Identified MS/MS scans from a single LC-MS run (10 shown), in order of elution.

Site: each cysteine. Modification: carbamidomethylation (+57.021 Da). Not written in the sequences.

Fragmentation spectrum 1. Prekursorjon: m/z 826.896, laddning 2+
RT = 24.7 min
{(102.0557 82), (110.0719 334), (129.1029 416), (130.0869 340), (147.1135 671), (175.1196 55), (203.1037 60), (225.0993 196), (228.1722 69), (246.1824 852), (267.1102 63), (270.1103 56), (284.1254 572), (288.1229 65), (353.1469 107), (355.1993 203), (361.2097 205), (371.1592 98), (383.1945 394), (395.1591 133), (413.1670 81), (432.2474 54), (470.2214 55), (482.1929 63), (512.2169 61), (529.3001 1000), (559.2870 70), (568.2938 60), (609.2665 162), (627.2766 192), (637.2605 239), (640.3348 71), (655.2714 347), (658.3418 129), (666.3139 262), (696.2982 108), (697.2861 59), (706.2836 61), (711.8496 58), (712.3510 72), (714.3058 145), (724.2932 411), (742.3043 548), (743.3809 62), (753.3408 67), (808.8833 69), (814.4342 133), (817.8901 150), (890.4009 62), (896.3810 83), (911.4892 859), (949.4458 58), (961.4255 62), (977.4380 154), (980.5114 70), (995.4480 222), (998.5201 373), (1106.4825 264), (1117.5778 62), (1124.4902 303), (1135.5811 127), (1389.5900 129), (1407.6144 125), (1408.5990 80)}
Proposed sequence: ETGTEHSPGVQ[+0.9840]PADVK (high)
Order not fixed by the main ion series: E1-T2, T4-E5
Peak labels: 147.11 is y1; 246.18 is y2; 361.21 is y3; 432.25 is y4; 529.30 is y5; 658.34 is y6; 814.43 is y8; 911.49 is y9; 998.52 is y10; 1135.58 is y11; 568.29 is y11++; 711.85 is y14++; 288.12 is b3; 655.27 is b6; 742.30 is b7; 896.38 is b9; 995.45 is b10; 1124.49 is b11; 1407.61 is b14; 129.10 is y1-H2O; 130.09 is y1-NH3; 228.17 is y2-H2O; 640.33 is y6-H2O; 980.51 is y10-H2O; 1117.58 is y11-H2O; 559.29 is y11-H2O++; 270.11 is b3-H2O; 371.16 is b4-H2O; 637.26 is b6-H2O; 724.29 is b7-H2O; 977.44 is b10-H2O; 1106.48 is b11-H2O; 1389.59 is b14-H2O; 102.06 is a1; 203.10 is a2; 627.28 is a6; 714.31 is a7; 817.89 is precursor-H2O++; 225.10 is int(HS); 267.11 is int(EH); 284.13 is int(PAD); 383.19 is int(PGVQ[+0.9840]); 413.17 is int(Q[+0.9840]PAD); 110.07 is imm. H; 712.35 is y14++ isotope

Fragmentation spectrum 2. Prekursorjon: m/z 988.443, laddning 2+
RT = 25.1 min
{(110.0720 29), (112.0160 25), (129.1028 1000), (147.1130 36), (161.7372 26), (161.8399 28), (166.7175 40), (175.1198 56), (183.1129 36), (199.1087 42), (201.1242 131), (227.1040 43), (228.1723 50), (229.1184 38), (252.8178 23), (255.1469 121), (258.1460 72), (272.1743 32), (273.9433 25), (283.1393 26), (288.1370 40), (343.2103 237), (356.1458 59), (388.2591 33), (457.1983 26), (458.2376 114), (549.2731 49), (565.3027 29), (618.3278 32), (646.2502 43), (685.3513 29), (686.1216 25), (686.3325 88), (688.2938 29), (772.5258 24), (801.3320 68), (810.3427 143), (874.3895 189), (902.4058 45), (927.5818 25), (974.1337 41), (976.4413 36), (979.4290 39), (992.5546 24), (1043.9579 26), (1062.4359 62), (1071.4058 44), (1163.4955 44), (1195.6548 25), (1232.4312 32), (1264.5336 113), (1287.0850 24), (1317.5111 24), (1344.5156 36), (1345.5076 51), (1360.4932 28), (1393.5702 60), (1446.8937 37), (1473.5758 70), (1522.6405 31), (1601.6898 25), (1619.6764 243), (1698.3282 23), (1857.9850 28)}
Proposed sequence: EVKPEETTCSEHCLQ[+0.9840]K (high)
Order not fixed by the main ion series: E1-V2, S10-E11, C13-Q15
Peak labels: 147.11 is y1; 549.27 is y4; 686.33 is y5; 902.41 is y7; 1062.44 is y8; 1163.50 is y9; 1264.53 is y10; 1393.57 is y11; 1522.64 is y12; 1619.68 is y13; 810.34 is y13++; 874.39 is y14++; 229.12 is b2; 129.10 is y1-H2O; 258.15 is y2-H2O; 688.29 is y11-H2O++; 1601.69 is y13-H2O; 801.33 is y13-H2O++; 565.30 is b5-H2O; 201.12 is a2; 979.43 is precursor-H2O++; 356.15 is int(PEE); 457.20 is int(PEET); 110.07 is imm. H

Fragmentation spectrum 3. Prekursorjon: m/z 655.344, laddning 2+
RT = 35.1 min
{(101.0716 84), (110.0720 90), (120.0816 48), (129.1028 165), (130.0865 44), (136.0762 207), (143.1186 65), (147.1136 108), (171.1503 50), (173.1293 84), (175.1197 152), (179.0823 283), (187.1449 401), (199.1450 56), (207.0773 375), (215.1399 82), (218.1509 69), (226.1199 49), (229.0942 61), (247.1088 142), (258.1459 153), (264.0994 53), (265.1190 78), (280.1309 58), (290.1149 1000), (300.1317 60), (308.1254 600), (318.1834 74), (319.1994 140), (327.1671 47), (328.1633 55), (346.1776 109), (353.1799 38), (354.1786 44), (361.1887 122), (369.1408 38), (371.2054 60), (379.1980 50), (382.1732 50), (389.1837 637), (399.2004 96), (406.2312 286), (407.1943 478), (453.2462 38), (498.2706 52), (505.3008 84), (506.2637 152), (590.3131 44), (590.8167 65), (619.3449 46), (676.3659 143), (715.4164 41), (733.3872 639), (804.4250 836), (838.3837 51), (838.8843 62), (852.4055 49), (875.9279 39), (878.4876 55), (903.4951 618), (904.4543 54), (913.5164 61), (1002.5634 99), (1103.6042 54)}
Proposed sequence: [+43.0058]-YTVVAGGNVSTAK (high)
Order not fixed by the main ion series: none
Peak labels: 147.11 is y1; 218.15 is y2; 319.20 is y3; 406.23 is y4; 505.30 is y5; 619.34 is y6; 676.37 is y7; 733.39 is y8; 804.43 is y9; 903.50 is y10; 1002.56 is y11; 1103.60 is y12; 207.08 is b1; 308.13 is b2; 407.19 is b3; 506.26 is b4; 904.45 is b9; 129.10 is y1-H2O; 130.09 is y1-NH3; 290.11 is b2-H2O; 389.18 is b3-H2O; 179.08 is a1; 280.13 is a2; 379.20 is a3; 171.15 is int(VV-CO); 199.15 is int(VV); 229.09 is int(GGN); 300.13 is int(AGGN); 328.16 is int(GGNV); 136.08 is imm. Y

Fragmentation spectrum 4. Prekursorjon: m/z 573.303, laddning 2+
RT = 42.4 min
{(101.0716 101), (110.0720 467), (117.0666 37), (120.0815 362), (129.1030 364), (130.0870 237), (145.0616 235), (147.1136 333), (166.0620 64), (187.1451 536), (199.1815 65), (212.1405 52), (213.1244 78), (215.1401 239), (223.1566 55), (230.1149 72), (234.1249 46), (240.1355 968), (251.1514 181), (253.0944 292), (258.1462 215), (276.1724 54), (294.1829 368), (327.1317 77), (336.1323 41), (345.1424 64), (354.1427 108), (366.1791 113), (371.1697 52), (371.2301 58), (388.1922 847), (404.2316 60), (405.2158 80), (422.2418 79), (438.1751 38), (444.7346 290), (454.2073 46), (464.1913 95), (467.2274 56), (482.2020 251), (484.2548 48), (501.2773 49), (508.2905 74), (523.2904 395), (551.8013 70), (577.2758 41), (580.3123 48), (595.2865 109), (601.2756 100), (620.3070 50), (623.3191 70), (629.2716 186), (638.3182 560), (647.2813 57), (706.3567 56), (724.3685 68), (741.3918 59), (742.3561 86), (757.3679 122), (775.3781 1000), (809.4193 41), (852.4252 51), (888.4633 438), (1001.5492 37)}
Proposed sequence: [+43.0058]-TIIHDTQFK (high)
Order not fixed by the main ion series: none
Peak labels: 147.11 is y1; 294.18 is y2; 422.24 is y3; 523.29 is y4; 638.32 is y5; 775.38 is y6; 388.19 is y6++; 888.46 is y7; 444.73 is y7++; 1001.55 is y8; 501.28 is y8++; 145.06 is b1; 258.15 is b2; 371.23 is b3; 508.29 is b4; 623.32 is b5; 724.37 is b6; 852.43 is b7; 129.10 is y1-H2O; 130.09 is y1-NH3; 276.17 is y2-H2O; 404.23 is y3-H2O; 405.22 is y3-NH3; 620.31 is y5-H2O; 757.37 is y6-H2O; 240.14 is b2-H2O; 706.36 is b6-H2O; 117.07 is a1; 223.16 is int(IH-CO); 230.11 is int(TQ); 251.15 is int(IH); 253.09 is int(HD); 327.13 is int(DTQ-H2O); 336.13 is int(HDT-H2O); 345.14 is int(DTQ); 354.14 is int(HDT); 366.18 is int(IHD); 467.23 is int(IHDT); 482.20 is int(HDTQ); 101.07 is imm. Q; 110.07 is imm. H; 120.08 is imm. F

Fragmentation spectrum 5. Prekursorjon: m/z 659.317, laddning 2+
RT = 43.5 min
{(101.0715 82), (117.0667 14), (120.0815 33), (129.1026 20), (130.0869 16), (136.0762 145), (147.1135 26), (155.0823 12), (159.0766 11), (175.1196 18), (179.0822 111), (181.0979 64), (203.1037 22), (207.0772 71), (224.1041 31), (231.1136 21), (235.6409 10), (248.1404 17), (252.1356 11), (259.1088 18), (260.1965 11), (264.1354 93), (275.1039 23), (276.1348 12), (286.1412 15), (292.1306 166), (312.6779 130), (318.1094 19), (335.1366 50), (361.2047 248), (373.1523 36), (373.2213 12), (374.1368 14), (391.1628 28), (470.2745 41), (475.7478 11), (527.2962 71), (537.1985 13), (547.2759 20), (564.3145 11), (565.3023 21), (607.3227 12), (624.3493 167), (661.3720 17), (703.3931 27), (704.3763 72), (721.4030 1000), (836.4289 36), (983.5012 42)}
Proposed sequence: [+43.0058]-YQFDPPGPPTR (high)
Order not fixed by the main ion series: P9-T10
Peak labels: 175.12 is y1; 373.22 is y3; 470.27 is y4; 527.30 is y5; 624.35 is y6; 312.68 is y6++; 721.40 is y7; 361.20 is y7++; 836.43 is y8; 983.50 is y9; 207.08 is b1; 335.14 is b2; 607.32 is y6-NH3; 703.39 is y7-H2O; 704.38 is y7-NH3; 547.28 is y10-H2O++; 318.11 is b2-NH3; 179.08 is a1; 155.08 is int(PG); 248.14 is int(QF-CO); 252.14 is int(PPG); 276.13 is int(QF); 391.16 is int(QFD); 101.07 is imm. Q; 120.08 is imm. F; 136.08 is imm. Y

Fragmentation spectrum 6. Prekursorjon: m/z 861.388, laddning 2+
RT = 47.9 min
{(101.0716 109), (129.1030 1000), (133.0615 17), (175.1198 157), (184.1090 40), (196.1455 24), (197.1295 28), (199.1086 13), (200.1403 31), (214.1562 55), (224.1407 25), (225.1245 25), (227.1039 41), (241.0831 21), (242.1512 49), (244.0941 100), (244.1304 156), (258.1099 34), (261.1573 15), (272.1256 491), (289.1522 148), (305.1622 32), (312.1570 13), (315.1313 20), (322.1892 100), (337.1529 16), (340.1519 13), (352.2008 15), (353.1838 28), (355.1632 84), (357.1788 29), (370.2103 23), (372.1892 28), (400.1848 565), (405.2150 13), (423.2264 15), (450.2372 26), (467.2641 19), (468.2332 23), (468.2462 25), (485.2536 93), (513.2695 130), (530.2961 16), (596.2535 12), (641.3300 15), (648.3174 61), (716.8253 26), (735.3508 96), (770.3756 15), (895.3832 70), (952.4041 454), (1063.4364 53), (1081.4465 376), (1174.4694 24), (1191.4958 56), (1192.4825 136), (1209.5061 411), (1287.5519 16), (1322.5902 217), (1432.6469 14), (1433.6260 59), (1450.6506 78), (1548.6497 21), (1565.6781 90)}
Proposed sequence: [+43.0058]-IDQLQEGCSYYFR (high)
Order not fixed by the main ion series: none
Peak labels: 175.12 is y1; 322.19 is y2; 485.25 is y3; 648.32 is y4; 735.35 is y5; 895.38 is y6; 952.40 is y7; 1081.45 is y8; 1209.51 is y9; 1322.59 is y10; 1450.65 is y11; 1565.68 is y12; 272.13 is b2; 400.18 is b3; 513.27 is b4; 641.33 is b5; 770.38 is b6; 305.16 is y2-NH3; 1063.44 is y8-H2O; 1191.50 is y9-H2O; 1192.48 is y9-NH3; 596.25 is y9-H2O++; 1432.65 is y11-H2O; 1433.63 is y11-NH3; 716.83 is y11-H2O++; 1548.65 is y12-NH3; 129.10 is a1; 244.13 is a2; 372.19 is a3; 214.16 is int(QL-CO); 242.15 is int(QL); 244.09 is int(DQ); 258.11 is int(QE); 315.13 is int(QEG); 357.18 is int(DQL); 370.21 is int(QLQ); 101.07 is imm. Q

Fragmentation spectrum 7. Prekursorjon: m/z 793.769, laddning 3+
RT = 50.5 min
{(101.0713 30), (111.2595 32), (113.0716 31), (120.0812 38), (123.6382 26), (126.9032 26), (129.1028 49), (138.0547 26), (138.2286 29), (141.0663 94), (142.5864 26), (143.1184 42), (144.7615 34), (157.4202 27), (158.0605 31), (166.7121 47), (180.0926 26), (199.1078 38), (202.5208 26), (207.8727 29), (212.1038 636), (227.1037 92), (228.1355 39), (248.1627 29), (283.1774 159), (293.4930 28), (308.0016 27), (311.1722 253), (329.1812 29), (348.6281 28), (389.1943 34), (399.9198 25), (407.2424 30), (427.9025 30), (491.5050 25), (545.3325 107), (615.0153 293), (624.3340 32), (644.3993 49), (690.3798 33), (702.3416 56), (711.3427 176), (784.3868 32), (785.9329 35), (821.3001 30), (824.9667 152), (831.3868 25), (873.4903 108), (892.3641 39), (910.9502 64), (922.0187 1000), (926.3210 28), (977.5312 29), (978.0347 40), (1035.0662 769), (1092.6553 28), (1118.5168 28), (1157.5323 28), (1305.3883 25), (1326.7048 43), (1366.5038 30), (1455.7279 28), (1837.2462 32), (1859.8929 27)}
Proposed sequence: [+43.0058]-PAVPEPPPPKPVEEVEVPTVTK (fairly high)
Order not fixed by the main ion series: P4-E5, P8-E16, P18-V20, T21-K22
Peak labels: 248.16 is y2; 545.33 is y5; 644.40 is y6; 824.97 is y15++; 873.49 is y16++; 922.02 is y17++; 1035.07 is y19++; 690.38 is y19+++; 141.07 is b1; 212.10 is b2; 311.17 is b3; 129.10 is y1-H2O; 977.53 is y18-H2O++; 978.03 is y18-NH3++; 113.07 is a1; 283.18 is a3; 199.11 is int(PT); 227.10 is int(PE)

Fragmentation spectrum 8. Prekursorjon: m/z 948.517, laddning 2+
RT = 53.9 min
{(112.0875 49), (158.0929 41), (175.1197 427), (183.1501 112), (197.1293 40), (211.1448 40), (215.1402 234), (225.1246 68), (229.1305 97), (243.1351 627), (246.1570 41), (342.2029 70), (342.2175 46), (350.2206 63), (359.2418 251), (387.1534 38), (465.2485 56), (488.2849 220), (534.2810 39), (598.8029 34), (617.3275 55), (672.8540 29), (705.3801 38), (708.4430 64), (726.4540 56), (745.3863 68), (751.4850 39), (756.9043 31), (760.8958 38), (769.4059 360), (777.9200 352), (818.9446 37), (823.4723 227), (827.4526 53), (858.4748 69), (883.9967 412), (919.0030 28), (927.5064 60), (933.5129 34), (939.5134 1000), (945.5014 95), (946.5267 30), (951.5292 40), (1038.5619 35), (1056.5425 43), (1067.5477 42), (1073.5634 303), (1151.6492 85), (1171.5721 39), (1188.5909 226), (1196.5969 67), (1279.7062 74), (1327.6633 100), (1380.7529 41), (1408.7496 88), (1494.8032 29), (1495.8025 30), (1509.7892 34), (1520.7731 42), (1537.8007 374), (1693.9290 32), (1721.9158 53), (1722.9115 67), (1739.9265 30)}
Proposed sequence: Q[+0.9840]LVPIRDQSLQEELAR (high)
Order not fixed by the main ion series: P4-I5
Peak labels: 175.12 is y1; 246.16 is y2; 359.24 is y3; 488.28 is y4; 617.33 is y5; 745.39 is y6; 858.47 is y7; 945.50 is y8; 1073.56 is y9; 1188.59 is y10; 672.85 is y11++; 777.92 is y13++; 827.45 is y14++; 884.00 is y15++; 243.14 is b2; 342.20 is b3; 708.44 is b6; 823.47 is b7; 951.53 is b8; 1038.56 is b9; 1151.65 is b10; 1279.71 is b11; 1408.75 is b12; 1537.80 is b13; 769.41 is b13++; 1721.92 is b15; 158.09 is y1-NH3; 229.13 is y2-NH3; 342.22 is y3-NH3; 1056.54 is y9-NH3; 1171.57 is y10-NH3; 1327.66 is y11-NH3; 818.94 is y14-NH3++; 225.12 is b2-H2O; 933.51 is b8-H2O; 1520.77 is b13-NH3; 215.14 is a2; 1380.75 is a12; 1509.79 is a13; 1693.93 is a15; 939.51 is precursor-H2O++; 183.15 is int(PI-CO); 197.13 is int(VP); 211.14 is int(PI); 387.15 is int(QEE); 112.09 is imm. R-NH3; 1722.91 is b15 isotope

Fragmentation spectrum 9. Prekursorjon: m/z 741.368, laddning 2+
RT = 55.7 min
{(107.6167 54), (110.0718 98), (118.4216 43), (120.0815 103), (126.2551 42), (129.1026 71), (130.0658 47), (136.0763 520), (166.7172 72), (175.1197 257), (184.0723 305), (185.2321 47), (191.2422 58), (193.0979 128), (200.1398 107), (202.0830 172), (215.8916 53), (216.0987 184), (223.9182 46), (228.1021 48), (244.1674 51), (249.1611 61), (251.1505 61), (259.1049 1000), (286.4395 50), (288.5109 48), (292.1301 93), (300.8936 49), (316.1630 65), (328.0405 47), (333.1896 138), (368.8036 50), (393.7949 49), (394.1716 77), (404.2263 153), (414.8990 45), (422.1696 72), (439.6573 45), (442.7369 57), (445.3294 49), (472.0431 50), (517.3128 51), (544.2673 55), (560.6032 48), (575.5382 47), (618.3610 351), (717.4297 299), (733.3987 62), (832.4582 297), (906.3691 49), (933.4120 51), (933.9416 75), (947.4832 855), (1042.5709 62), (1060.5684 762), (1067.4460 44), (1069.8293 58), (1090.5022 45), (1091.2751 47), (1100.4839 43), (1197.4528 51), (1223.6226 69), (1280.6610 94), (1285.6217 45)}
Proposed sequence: [+43.0058]-SAGYLDDVTLASAR (high)
Order not fixed by the main ion series: S1-A2, S12-A13
Peak labels: 175.12 is y1; 333.19 is y3; 404.23 is y4; 517.31 is y5; 618.36 is y6; 717.43 is y7; 832.46 is y8; 947.48 is y9; 1060.57 is y10; 1223.62 is y11; 1280.66 is y12; 202.08 is b2; 259.10 is b3; 422.17 is b4; 316.16 is y3-NH3; 184.07 is b2-H2O; 394.17 is a4; 292.13 is int(AGY); 136.08 is imm. Y

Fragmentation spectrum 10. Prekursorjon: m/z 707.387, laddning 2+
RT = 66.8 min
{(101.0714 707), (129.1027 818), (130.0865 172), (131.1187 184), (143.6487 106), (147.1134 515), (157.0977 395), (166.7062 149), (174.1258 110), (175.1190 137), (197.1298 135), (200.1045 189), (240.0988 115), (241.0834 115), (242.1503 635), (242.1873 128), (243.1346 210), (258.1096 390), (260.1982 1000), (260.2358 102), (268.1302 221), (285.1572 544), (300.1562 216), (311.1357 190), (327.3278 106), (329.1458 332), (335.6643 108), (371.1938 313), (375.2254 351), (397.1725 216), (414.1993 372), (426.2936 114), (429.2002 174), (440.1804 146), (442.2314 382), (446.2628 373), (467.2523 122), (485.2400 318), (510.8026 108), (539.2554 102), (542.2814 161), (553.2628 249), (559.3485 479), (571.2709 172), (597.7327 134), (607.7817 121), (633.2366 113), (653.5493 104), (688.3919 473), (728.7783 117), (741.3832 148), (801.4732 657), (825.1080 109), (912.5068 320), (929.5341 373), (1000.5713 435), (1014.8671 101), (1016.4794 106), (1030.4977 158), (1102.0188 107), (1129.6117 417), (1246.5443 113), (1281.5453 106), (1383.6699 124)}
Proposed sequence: [+43.0058]-LQEAQLELADIK (high)
Order not fixed by the main ion series: none
Peak labels: 147.11 is y1; 260.20 is y2; 375.23 is y3; 446.26 is y4; 559.35 is y5; 688.39 is y6; 801.47 is y7; 929.53 is y8; 1000.57 is y9; 1129.61 is y10; 157.10 is b1; 285.16 is b2; 414.20 is b3; 485.24 is b4; 130.09 is y1-NH3; 242.19 is y2-H2O; 912.51 is y8-NH3; 268.13 is b2-NH3; 397.17 is b3-NH3; 129.10 is a1; 200.10 is int(AQ); 240.10 is int(QE-H2O); 242.15 is int(QL); 243.13 is int(LE); 258.11 is int(QE); 300.16 is int(LAD); 311.14 is int(QEA-H2O); 329.15 is int(QEA); 371.19 is int(QLE); 429.20 is int(ELAD); 442.23 is int(EAQL); 101.07 is imm. Q

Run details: The specimen is from Homo sapiens. Recorded for this sample: clinical group: histologically normal; time: adult; material: heart; extract: basic reversed-phase peptide fractionation; method: basic reversed-phase fractionation, LTQ Orbitrap Velos; fraction: 14. Proteolysis: trypsin. Frag. method: HCD.